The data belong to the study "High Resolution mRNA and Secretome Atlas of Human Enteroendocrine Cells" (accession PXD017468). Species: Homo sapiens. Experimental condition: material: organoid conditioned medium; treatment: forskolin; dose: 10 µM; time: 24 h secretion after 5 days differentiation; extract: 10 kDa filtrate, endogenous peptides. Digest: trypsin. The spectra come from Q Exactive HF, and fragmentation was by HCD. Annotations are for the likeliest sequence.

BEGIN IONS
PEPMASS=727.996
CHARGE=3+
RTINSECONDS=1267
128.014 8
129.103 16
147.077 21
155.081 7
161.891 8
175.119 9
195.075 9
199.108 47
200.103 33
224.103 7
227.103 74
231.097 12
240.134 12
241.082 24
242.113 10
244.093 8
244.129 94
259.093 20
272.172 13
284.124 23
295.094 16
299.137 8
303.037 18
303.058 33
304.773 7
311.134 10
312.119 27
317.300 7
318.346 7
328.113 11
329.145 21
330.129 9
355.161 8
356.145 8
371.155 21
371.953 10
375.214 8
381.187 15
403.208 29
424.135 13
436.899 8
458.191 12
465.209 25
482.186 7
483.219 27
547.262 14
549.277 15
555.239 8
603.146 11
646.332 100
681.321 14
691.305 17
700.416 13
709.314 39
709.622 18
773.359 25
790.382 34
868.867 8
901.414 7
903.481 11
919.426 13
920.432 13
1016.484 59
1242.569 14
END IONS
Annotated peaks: y1+ (147.077), int PG (155.081), int AQ (200.103), int PGS-H2O (224.103), y2-NH3+ (227.103), a2+ (231.097), b2-H2O+ (241.082), int PGS (242.113), y2+ (244.129), b2+ (259.093), int PEG (284.124), int PGSG (299.137), int EAQ-H2O (311.134), b3-H2O+ (312.119), int EAQ (329.145), b3+ (330.129), int EPE (356.145), int PEGS (371.155), y3+ (381.187), int PPAH (403.208), b4+ (458.191), int PGSGPS (483.219), y5+ (549.277), b5+ (555.239), y6+ (646.332), y8-NH3+ (773.359), y8+ (790.382), y9-H2O+ (901.414), y9+ (919.426), y9+ M+1 (920.432), y10+ (1016.484), y12+ (1242.569)
Assignment: EEAQPGSGPSPEPEGSPPAHPQ [0.99]
Modifications: none
Residues the ladder does not order: G6-S10, P11-E12, G15-S16, P18-A19